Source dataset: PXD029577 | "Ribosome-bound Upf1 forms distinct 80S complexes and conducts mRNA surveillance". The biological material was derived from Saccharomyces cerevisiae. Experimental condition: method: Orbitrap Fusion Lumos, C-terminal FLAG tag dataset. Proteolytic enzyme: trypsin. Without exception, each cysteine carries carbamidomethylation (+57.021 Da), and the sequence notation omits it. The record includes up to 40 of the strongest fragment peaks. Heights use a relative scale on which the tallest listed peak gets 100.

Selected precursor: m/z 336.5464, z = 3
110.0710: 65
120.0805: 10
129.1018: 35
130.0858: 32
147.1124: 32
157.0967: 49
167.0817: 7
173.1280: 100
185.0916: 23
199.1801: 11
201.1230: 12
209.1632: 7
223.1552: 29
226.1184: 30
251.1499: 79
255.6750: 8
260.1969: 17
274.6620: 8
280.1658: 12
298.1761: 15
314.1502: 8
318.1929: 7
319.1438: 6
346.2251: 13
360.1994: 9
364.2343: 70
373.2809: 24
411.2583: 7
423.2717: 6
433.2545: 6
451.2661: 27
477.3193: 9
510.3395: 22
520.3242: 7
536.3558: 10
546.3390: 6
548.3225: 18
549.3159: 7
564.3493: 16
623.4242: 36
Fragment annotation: 147.1124 y1 +K; 260.1969 y2 +L; 373.2809 y3 +I; 510.3395 y4 +H; 255.6750 y4 2+; 623.4242 y5 +L; 185.0916 b2 +SP; 129.1018 y1-H2O; 130.0858 y1-NH3; 167.0817 b2-H2O; 157.0967 a2; 280.1658 internal PSI-H2O; 298.1761 internal PSI; 364.2343 internal ILH; 411.2583 internal PSIL; 451.2661 internal SILH; 477.3193 internal ILHI; 548.3225 internal PSILH; 110.0710 imm(H)
Possible sequences: {"SPSILHILK": "confident, 99%"}
Modifications: none | Chemical formula: C47H82N12O12 | Theoretical neutral mass: 1006.6175 Da | Error: -0.1 ppm | Share of listed intensity explained: 57% | Backbone bonds with an ion: 6 of 8 | From protein: Antiviral helicase SKI2 (SKI2, P35207) | Organism: Saccharomyces cerevisiae | Precursor neutral mass: 1006.617 Da